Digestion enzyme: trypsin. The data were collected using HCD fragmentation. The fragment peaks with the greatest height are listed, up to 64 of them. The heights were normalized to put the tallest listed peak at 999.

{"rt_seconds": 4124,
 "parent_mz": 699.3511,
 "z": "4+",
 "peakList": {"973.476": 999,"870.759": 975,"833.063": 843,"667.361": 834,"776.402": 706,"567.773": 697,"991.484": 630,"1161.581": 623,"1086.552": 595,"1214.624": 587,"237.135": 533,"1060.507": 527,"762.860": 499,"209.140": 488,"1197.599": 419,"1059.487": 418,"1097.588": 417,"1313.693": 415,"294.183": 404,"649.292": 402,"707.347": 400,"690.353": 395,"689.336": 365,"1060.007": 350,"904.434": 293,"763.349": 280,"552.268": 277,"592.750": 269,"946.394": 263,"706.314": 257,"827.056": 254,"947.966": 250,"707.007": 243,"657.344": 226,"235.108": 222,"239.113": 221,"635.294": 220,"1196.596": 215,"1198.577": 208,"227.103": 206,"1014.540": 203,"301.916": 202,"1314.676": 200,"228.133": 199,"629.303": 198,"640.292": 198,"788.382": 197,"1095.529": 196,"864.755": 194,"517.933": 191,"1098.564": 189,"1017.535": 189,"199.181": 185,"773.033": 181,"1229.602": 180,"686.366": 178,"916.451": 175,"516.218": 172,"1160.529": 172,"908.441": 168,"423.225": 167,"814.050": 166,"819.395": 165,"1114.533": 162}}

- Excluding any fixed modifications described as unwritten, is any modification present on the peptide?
  None to report.

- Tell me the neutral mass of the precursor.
  2793.375 Da, calculated as (m/z − 1.00728) × 4.

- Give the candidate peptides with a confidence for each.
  {"ALLGSYAHSVEDTHVQIGQVHEEFK": 0.99}

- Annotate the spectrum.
  209.14 = internal HV-CO, 228.13 = internal VQ, 235.11 = internal YA, 237.14 = internal HV, 239.11 = internal TH, 294.18 = y2, 423.23 = y3, 517.93 = y13³⁺, 552.27 = y4, 657.34 = y11²⁺, 689.34 = y5, 707.01 = y18³⁺, 707.35 = y18³⁺ isotope, 776.40 = y13²⁺, 788.38 = y6, 814.05 = y21³⁺, 833.06 = y22³⁺, 870.76 = y23³⁺, 908.44 = y24³⁺, 916.45 = y7, 947.97 = y16²⁺, 973.48 = y8, 991.48 = y17²⁺, 1060.01 = y18²⁺, 1060.51 = y18²⁺ isotope, 1086.55 = y9, 1095.53 = y19²⁺, 1196.60 = y10-H2O, 1197.60 = y10-NH3, 1214.62 = y10, 1313.69 = y11

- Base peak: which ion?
  Identity of m/z 973.476: y8 - the last 8 residues (GQVHEEFK), charge 1+.